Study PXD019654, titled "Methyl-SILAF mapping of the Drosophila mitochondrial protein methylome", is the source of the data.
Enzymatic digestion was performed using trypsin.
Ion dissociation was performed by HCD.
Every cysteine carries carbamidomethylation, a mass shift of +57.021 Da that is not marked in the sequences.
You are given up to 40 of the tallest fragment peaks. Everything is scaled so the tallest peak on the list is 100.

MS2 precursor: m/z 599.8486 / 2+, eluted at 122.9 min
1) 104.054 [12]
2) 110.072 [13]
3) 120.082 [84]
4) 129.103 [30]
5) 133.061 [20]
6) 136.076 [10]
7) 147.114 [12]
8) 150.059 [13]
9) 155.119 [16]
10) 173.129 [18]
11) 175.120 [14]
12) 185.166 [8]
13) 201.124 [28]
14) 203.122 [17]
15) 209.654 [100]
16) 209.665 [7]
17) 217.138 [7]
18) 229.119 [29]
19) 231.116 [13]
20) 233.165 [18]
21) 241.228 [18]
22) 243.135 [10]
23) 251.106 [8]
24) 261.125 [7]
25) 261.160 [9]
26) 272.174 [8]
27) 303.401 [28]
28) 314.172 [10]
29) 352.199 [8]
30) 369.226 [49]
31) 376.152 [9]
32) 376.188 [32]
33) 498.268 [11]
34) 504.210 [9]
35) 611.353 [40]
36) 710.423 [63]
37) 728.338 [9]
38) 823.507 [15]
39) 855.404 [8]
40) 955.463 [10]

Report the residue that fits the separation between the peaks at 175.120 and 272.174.
The gap comes to 97.054. The residue that fits is proline (P), residue mass 97.053.

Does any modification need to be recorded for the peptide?
The answer is no.

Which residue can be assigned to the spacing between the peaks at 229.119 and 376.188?
Measured gap 147.069 versus residue mass 147.068: a match to phenylalanine (F).

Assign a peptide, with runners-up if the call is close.
LDFIVIEPPR
Conf.: firm, 99%
Competing matches: none

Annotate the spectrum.
175.120 is y1 | 272.174 is y2 | 369.226 is y3 | 498.268 is y4 | 611.353 is y5 | 710.423 is y6 | 823.507 is y7 | 229.119 is b2 | 376.188 is b3 | 352.199 is y3-NH3 | 201.124 is a2 | 233.165 is internal FI-CO | 243.135 is internal IE | 261.160 is internal FI | 120.082 is imm. F

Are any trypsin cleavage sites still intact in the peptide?
None present.

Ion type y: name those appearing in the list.
y1, y2, y3, y4, y5, y6 and y7.

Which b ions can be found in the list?
b2 and b3.